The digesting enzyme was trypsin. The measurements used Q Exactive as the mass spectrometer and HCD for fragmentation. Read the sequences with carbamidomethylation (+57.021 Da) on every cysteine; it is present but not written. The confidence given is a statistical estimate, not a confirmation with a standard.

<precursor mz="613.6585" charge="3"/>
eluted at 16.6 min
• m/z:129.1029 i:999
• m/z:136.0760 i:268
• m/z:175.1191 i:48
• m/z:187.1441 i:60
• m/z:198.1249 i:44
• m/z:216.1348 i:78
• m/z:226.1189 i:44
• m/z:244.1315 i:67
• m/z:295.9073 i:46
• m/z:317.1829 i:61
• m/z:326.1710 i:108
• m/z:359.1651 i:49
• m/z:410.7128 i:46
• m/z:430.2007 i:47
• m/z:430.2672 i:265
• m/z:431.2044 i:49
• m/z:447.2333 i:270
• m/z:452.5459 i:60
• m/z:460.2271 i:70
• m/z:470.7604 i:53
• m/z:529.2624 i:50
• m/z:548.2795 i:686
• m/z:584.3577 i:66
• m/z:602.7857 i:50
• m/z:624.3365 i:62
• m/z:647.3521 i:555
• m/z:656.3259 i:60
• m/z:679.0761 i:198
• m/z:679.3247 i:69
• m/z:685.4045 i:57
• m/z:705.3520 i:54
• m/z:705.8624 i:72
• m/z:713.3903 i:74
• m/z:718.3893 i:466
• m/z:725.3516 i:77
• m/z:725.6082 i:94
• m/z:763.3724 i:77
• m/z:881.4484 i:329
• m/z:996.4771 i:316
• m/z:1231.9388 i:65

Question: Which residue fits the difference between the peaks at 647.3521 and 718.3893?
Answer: The peaks are 71.0372 apart, matching alanine (A) with residue mass 71.0371.

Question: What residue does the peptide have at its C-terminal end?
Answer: It is arginine (R).

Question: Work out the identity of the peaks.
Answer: imm Y = 136.0760 | y1 = 175.1191 | internal SK-H2O = 198.1249 | internal SK = 216.1348 | internal DK = 244.1315 | b3 = 317.1829 | y3-NH3 = 359.1651 | y4-NH3 = 430.2007 | b4 = 430.2672 | y4 = 447.2333 | b9-H2O++ = 470.7604 | y5 = 548.2795 | y6 = 647.3521 | y13++ = 705.3520 | y7 = 718.3893 | y8 = 881.4484 | y9 = 996.4771

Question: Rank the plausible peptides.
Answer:
* TSKIVADKDYAVTANSR (confidence 99%)

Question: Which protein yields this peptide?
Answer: L-lactate dehydrogenase (LDHB, B5X4K4), residues 75 to 91.

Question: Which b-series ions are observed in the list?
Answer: b3 and b4.